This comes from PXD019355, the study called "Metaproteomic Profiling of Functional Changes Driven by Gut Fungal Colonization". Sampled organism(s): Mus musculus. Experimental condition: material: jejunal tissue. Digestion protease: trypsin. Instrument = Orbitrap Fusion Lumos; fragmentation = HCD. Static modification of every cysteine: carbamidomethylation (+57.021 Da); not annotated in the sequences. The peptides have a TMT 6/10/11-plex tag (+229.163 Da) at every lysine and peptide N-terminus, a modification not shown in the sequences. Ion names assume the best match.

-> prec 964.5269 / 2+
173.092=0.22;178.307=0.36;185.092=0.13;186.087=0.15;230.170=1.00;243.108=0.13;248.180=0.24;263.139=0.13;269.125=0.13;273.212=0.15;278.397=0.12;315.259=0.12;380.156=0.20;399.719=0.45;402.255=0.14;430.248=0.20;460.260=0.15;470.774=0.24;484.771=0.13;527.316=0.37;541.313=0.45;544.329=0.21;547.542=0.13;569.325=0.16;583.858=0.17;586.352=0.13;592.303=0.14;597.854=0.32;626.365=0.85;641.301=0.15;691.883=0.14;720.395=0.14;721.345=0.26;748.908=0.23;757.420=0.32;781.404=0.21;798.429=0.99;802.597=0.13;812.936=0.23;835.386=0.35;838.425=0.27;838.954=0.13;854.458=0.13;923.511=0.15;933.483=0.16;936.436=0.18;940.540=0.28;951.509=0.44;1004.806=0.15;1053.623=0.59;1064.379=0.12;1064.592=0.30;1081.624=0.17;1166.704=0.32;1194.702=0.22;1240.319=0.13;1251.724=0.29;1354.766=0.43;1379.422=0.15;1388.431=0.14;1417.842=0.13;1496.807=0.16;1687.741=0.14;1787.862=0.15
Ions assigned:
| m/z | ion |
|---|---|
| 173.092 | int TA |
| 186.087 | int GQ |
| 230.170 | cleaved tag |
| 243.108 | int GGQ |
| 273.212 | a1+ |
| 402.255 | a2+ |
| 430.248 | b2+ |
| 541.313 | b8++ |
| 569.325 | b3-NH3+ |
| 586.352 | b3+ |
| 597.854 | b9++ |
| 626.365 | b10++ |
| 691.883 | b11++ |
| 720.395 | b12++ |
| 748.908 | b13++ |
| 781.404 | b5-NH3+ |
| 798.429 | b5+ |
| 812.936 | b14++ |
| 838.425 | b6-NH3+ |
| 854.458 | b15-H2O++ |
| 951.509 | b7-NH3+ |
| 1053.623 | a8+ |
| 1064.592 | b8-NH3+ |
| 1081.624 | b8+ |
| 1166.704 | a9+ |
| 1194.702 | b9+ |
| 1251.724 | b10+ |
| 1496.807 | b13+ |
Top candidate: AERPDGLILGMGGQTAL
How sure: firm, 99%
Also possible: none close
Mods: only the fixed ones
Calculated monoisotopic mass: 1927.0400 Da
Mass error: -0.4 ppm
Intensity explained: 55%
Bond coverage: 10 of 16
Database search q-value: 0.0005
Species: Mus musculus
Observed mass: 1927.039 Da
Specificity: one end was not made by the enzyme